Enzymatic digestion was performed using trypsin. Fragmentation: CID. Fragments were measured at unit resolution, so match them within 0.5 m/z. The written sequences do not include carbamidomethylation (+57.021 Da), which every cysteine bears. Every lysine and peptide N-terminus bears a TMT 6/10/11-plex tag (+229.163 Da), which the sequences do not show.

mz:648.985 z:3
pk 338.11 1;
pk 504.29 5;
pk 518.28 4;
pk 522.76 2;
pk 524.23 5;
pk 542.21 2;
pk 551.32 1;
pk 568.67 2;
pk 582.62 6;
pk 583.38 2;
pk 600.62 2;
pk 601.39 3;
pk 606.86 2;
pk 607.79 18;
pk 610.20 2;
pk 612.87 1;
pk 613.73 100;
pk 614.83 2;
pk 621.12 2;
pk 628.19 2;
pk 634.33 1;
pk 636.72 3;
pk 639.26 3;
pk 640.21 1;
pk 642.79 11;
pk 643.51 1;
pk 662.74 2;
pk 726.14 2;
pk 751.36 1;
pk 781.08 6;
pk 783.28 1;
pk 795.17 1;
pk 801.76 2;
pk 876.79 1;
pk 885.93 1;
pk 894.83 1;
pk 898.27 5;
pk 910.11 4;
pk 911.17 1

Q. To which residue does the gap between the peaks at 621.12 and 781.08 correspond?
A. Here the gap is 159.96, a match for cysteine (C) with carbamidomethylation with its residue mass of 160.03.

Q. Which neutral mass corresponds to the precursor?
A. The calculation (m/z − 1.00728) × 3 returns 1943.933 Da.

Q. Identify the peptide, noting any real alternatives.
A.
#1 LAQIAGDHECGSSSQR [0.99]

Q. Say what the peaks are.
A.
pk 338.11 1 n/a;
pk 504.29 5 n/a;
pk 518.28 4 b8^2;
pk 522.76 2 n/a;
pk 524.23 5 n/a;
pk 542.21 2 n/a;
pk 551.32 1 n/a;
pk 568.67 2 n/a;
pk 582.62 6 b9^2;
pk 583.38 2 n/a;
pk 600.62 2 n/a;
pk 601.39 3 n/a;
pk 606.86 2 n/a;
pk 607.79 18 n/a;
pk 610.20 2 n/a;
pk 612.87 1 n/a;
pk 613.73 100 n/a;
pk 614.83 2 n/a;
pk 621.12 2 y6;
pk 628.19 2 n/a;
pk 634.33 1 n/a;
pk 636.72 3 y12-H2O^2;
pk 639.26 3 n/a;
pk 640.21 1 n/a;
pk 642.79 11 prec-H2O^3;
pk 643.51 1 n/a;
pk 662.74 2 n/a;
pk 726.14 2 n/a;
pk 751.36 1 n/a;
pk 781.08 6 y7;
pk 783.28 1 n/a;
pk 795.17 1 n/a;
pk 801.76 2 n/a;
pk 876.79 1 n/a;
pk 885.93 1 n/a;
pk 894.83 1 n/a;
pk 898.27 5 b7;
pk 910.11 4 y8;
pk 911.17 1 y8 M+1

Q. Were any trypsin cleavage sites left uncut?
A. The peptide contains none.

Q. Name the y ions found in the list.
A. y6, y7 and y8.

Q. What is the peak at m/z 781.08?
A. m/z 781.08 is assigned as y7, that is, the last 7 residues (CGSSSQR), charge 1+.